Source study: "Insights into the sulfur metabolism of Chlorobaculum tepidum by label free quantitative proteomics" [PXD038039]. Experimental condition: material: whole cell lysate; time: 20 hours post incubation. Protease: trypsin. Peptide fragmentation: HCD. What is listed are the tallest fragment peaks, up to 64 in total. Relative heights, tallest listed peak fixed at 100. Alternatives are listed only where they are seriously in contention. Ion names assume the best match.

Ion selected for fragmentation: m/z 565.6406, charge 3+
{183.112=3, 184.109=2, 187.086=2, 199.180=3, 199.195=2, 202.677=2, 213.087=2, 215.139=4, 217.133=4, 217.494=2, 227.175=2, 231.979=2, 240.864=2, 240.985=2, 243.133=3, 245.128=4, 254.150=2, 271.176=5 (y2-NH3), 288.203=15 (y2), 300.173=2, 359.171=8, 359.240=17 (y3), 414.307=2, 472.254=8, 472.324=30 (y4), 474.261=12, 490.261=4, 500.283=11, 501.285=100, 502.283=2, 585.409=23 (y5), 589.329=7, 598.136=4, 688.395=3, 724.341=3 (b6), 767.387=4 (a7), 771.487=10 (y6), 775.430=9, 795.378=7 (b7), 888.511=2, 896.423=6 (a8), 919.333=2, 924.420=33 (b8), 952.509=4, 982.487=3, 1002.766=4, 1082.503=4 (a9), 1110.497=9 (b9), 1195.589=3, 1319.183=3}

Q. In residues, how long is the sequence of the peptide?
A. Residue count: 14.

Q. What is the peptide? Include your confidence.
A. GAFREYAEWLIALR (prob. 99%)